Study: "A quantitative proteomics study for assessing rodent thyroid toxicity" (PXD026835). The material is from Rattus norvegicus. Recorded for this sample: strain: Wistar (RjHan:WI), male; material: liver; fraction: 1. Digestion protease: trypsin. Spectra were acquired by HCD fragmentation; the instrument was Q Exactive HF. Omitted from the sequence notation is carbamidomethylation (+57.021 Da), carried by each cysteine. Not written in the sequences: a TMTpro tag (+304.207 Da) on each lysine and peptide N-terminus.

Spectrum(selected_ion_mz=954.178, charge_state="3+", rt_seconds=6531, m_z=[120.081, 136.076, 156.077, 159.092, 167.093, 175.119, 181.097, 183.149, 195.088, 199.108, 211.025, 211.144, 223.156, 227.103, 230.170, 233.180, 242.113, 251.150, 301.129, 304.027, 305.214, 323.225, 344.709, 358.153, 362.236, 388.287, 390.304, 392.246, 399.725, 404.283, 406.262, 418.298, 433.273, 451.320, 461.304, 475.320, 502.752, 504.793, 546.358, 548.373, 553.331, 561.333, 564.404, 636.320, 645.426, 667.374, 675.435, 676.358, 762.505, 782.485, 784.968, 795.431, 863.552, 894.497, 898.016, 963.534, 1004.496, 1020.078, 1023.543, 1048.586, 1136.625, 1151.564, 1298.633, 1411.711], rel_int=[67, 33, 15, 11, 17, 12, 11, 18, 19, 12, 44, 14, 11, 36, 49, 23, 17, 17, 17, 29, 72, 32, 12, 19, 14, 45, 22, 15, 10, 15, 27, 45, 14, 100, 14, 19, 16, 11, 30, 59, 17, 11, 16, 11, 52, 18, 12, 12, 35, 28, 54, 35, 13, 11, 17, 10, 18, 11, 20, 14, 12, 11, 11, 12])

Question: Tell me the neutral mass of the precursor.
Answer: Take the m/z, subtract 1.00728, multiply what remains by 3, and you get 2859.512 Da.

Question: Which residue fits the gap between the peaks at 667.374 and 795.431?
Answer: A difference of 128.057 is observed; it matches glutamine (Q), residue mass 128.059.

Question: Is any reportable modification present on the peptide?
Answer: The answer is no.

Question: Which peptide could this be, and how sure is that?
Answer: {"TFNQVEIKPEMIGHYLGEF": "firm"}

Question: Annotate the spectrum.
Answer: 305.214 -> tag ion; 120.081 -> immonium F; 784.968 -> b8^2+; 795.431 -> b4; 136.076 -> immonium Y; 406.262 -> b1; 1023.543 -> b6; 358.153 -> internal GHY; 667.374 -> b3; 553.331 -> b2; 898.016 -> b10^2+; 1048.586 -> b13^2+; 1136.625 -> b7; 675.435 -> internal EIK; 894.497 -> b5; 1020.078 -> b12^2+; 963.534 -> b11^2+

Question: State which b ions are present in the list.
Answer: b1, b2, b3, b4, b5, b6, b7, b8, b10, b11, b12 and b13.